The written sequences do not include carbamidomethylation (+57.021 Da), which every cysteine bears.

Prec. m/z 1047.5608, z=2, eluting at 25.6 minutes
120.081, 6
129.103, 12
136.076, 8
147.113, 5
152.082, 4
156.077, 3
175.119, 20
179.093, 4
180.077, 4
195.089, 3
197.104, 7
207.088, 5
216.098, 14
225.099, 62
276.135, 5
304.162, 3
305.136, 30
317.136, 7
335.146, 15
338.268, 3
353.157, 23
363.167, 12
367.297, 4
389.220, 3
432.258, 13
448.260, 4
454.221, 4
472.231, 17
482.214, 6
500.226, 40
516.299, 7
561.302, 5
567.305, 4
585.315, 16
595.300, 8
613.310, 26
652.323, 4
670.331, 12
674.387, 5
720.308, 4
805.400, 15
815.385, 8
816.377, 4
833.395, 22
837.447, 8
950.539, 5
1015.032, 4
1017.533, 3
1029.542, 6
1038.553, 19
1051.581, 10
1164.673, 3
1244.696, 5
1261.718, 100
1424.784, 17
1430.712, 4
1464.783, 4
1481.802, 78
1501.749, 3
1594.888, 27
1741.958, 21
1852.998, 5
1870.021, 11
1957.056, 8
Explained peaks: 175.12 y1, 304.16 y2, 432.26 y3, 561.30 y4, 674.39 y5, 837.45 y6, 950.54 y7, 1051.58 y8, 1164.67 y9, 1261.72 y10, 1424.78 y11, 1481.80 y12, 1594.89 y13, 1741.96 y14, 1870.02 y15, 1957.06 y16, 225.10 b2, 353.16 b3, 500.23 b4, 613.31 b5, 670.33 b6, 833.40 b7, 1244.70 y10-NH3, 1464.78 y12-NH3, 1853.00 y15-NH3, 207.09 b2-H2O, 335.15 b3-H2O, 482.21 b4-H2O, 595.30 b5-H2O, 652.32 b6-H2O, 815.39 b7-H2O, 816.38 b7-NH3, 197.10 a2, 472.23 a4, 585.32 a5, 805.40 a7, 1038.55 prec-H2O++, 216.10 int. SQ, 276.14 int. QF, 363.17 int. SQF, 389.22 int. QFI, 120.08 imm F, 136.08 imm Y
First choice: HSQFIGYPITLYLEKER
Certainty: 0.50
Alternatives: HSQFLGYPITLYLEKER (0.50)
These differ only by I and L, which have the same mass.
Precursor neutral mass: 2093.107 Da

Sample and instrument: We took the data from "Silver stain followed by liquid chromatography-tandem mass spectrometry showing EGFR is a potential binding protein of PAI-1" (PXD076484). Sample from Homo sapiens. For digestion, trypsin was used. Run on Q Exactive Plus, fragmented with HCD.